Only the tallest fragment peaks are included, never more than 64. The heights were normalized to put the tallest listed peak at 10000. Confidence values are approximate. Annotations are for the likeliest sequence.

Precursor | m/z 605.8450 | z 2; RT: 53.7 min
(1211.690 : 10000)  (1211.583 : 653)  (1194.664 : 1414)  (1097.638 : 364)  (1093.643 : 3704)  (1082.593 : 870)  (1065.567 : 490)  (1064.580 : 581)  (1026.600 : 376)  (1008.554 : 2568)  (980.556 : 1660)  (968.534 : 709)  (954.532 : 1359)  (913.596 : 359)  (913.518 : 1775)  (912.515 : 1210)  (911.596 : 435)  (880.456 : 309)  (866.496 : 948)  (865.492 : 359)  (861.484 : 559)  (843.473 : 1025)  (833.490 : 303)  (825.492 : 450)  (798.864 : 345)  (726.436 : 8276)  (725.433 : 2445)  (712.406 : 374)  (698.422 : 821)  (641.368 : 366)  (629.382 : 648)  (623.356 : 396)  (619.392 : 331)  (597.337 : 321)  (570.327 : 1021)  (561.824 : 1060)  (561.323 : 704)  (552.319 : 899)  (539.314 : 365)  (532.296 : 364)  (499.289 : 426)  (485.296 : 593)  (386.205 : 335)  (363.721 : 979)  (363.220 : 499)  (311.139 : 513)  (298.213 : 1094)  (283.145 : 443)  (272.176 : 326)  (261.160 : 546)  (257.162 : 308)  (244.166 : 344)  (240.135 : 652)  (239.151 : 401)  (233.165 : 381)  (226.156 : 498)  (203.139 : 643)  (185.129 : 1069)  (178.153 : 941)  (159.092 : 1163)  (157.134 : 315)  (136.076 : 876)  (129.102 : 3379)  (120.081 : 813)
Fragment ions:
- y2, 203.14
- y5, 641.37
- y6, 712.41
- y7, 825.49
- y8, 954.53
- y9, 1082.59
- b2, 257.16
- b3, 386.21
- b4, 499.29
- b5, 570.33
- b6, 698.42
- b7, 861.48
- b8, 1008.55
- b9 2+, 561.32
- y2-H2O, 185.13
- y9-H2O, 1064.58
- y9-NH3, 1065.57
- b2-H2O, 239.15
- b2-NH3, 240.14
- b5-H2O, 552.32
- b7-H2O, 843.47
- a7, 833.49
- a8, 980.56
- p-NH3 2+, 597.34
- Imm-F, 120.08
- Imm-Y, 136.08
Possible sequences:
  KQELAKYFLA 0.99
PTMs: none; Intensity explained: 29%; Bond coverage: 9 of 9; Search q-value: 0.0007; Protein: Somatostatin (SST, P61278); Protein positions: 45-54; Neutral mass: 1209.675 Da

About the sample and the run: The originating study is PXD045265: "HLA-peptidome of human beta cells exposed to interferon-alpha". The sample is from Homo sapiens. The sample: strain: ECN90 beta-cell line; material: pancreatic beta cells; treatment: interferon-alpha; fraction: odd HPLC fractions pool. Proteolytic digestion was not part of the sample preparation. The experiment used Q Exactive HF as its mass spectrometer.